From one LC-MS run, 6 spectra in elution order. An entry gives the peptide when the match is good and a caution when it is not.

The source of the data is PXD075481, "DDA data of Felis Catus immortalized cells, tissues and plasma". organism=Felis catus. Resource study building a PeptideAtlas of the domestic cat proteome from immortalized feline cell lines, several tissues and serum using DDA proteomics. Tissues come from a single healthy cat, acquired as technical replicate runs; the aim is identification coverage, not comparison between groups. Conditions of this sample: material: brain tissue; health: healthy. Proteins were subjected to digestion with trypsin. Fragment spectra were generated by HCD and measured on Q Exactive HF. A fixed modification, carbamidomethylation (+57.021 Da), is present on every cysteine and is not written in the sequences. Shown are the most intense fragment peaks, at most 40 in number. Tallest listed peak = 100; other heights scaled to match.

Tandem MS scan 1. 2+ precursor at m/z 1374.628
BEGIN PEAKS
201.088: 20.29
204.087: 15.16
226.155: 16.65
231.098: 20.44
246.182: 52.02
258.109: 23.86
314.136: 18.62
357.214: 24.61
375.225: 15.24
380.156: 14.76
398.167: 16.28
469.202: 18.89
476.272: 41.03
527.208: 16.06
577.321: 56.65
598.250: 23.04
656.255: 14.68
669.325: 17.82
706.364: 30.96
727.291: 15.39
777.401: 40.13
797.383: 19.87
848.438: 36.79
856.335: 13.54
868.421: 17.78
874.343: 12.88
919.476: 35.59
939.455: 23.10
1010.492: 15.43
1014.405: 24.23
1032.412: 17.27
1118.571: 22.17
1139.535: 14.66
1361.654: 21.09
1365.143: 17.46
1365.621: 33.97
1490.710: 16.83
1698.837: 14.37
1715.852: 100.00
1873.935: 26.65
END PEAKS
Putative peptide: AEGAGTEEEGTPKENEAQAAAETTEVK via the M+1 peak, 99%
Peak labels: 246.182 (y2), 375.225 (y3), 476.272 (y4), 577.321 (y5), 706.364 (y6), 777.401 (y7), 848.438 (y8), 919.476 (y9), 1118.571 (y11), 1361.654 (y13), 1490.710 (y14), 1715.852 (y16), 1873.935 (y18), 201.088 (b2), 258.109 (b3), 874.343 (b9), 1032.412 (b11), 357.214 (y3-H2O), 1698.837 (y16-NH3), 469.202 (b6-H2O), 598.250 (b7-H2O), 727.291 (b8-H2O), 856.335 (b9-H2O), 1014.405 (b11-H2O), 1365.621 (prec-NH3++), 226.155 (PK internal), 231.098 (TE internal), 669.325 (PKENEA internal)

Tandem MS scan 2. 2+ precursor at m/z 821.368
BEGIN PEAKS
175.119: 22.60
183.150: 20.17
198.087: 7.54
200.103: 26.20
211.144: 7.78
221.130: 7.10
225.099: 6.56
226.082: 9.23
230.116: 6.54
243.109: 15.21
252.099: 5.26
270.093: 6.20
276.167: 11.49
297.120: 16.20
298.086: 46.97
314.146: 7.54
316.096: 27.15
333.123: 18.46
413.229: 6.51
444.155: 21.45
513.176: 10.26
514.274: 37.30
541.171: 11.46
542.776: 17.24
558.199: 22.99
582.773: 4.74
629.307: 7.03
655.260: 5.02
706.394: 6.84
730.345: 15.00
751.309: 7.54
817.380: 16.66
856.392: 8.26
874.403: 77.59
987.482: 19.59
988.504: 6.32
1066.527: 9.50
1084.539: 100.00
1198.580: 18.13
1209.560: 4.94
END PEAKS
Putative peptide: CTAQ[Ammonia-loss]NPLGSTDTHTR, 55%
Peak labels: 175.119 (y1), 276.167 (y2), 413.229 (y3), 514.274 (y4), 629.307 (y5), 730.345 (y6), 817.380 (y7), 874.403 (y8), 987.482 (y9), 1084.539 (y10), 542.776 (y10++), 1198.580 (y11), 333.123 (b3), 444.155 (b4), 558.199 (b5), 856.392 (y8-H2O), 1066.527 (y10-H2O), 541.171 (b5-NH3), 751.309 (b7-NH3), 183.150 (PL-CO internal), 198.087 (Q[Ammonia-loss]N-CO internal), 211.144 (PL internal), 226.082 (Q[Ammonia-loss]N internal), 297.120 (AQ[Ammonia-loss]N internal)

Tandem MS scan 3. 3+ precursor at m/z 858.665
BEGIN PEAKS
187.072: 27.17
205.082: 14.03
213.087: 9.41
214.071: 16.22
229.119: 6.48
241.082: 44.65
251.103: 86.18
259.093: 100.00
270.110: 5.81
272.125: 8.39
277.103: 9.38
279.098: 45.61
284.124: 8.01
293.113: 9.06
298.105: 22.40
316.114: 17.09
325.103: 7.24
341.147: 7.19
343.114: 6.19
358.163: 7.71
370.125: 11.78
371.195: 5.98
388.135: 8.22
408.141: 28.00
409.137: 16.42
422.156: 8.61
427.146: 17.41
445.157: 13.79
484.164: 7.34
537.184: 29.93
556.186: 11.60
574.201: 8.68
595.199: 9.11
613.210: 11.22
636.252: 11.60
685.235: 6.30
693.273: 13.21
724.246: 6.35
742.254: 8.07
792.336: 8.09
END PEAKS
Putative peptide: not identified

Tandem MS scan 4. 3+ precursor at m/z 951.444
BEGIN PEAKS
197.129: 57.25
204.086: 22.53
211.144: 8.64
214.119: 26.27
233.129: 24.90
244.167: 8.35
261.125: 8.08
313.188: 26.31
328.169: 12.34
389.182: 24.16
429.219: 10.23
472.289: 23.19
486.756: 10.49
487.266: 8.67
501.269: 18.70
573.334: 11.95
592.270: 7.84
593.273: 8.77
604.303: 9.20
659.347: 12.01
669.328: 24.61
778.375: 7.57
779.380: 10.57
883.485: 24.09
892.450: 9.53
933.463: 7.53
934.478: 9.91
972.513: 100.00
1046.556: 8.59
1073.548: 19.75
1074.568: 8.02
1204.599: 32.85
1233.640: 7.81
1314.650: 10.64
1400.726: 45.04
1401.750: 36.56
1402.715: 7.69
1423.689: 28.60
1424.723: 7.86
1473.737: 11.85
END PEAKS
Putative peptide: AIQAGYSQDDECIPVMTPSNTTPTVR via the M+1 peak, 70%; alternatively AIQAGYSQ[Deamidated]DDECIPVMTPSNTTPTVR, 15%
A deamidated peptide is hard to tell from a heavier isotope of the unmodified one.
Peak labels (best match): 472.289 (y4), 573.334 (y5), 972.513 (y9), 486.756 (y9++), 1073.548 (y10), 1204.599 (y11), 1400.726 (y13), 313.188 (b3), 604.303 (b6), 328.169 (PVM internal), 429.219 (PVMT internal)

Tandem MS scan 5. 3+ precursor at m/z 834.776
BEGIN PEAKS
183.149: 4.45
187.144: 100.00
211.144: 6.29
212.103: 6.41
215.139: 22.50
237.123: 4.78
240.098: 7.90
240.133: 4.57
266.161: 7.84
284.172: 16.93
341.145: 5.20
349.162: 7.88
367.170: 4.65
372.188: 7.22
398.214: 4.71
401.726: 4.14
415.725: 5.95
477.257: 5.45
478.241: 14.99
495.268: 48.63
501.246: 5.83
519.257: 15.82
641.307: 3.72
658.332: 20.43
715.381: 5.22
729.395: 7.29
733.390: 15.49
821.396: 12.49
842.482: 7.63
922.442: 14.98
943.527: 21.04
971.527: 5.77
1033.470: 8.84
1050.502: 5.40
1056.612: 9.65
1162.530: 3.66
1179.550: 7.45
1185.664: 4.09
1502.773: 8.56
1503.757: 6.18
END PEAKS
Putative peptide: TLSNM[Oxidation]GILPALEVILGMDDTQVR, 20%; alternatively SLSLGDKEISRSSPSPALEQPFR via the M+1 peak, 10%; alternatively SSWADRSTPRSLTSPLALPPPHK via the M+1 peak, 5%
The fragments do not clearly separate these candidates.
Peak labels (best match): 215.139 (b2), 187.144 (a2)

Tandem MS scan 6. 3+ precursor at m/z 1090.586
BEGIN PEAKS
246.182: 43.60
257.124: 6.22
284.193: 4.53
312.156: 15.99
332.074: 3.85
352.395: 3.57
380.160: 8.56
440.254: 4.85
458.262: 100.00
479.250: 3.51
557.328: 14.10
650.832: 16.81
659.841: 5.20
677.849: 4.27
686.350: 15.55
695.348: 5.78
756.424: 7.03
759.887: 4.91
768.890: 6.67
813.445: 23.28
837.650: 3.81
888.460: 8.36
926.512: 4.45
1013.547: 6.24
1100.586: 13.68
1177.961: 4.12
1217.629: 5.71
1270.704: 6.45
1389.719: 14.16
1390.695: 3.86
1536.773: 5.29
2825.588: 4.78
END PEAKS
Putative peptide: ASLDRPFTSLETAFYSIVGLSSLGAQVPDVK via the M+1 peak, 90%
Peak labels: 246.182 (y2), 458.262 (y4), 557.328 (y5), 756.424 (y7), 813.445 (y8), 1013.547 (y10), 1100.586 (y11), 1270.704 (y13), 888.460 (b8), 1217.629 (b11), 659.841 (b12++), 1389.719 (b13), 695.348 (b13++), 1536.773 (b14), 768.890 (b14++), 440.254 (y4-H2O), 312.156 (b6-NH3++), 479.250 (b9-H2O++), 650.832 (b12-H2O++), 686.350 (b13-H2O++), 759.887 (b14-H2O++), 257.124 (GAQ internal)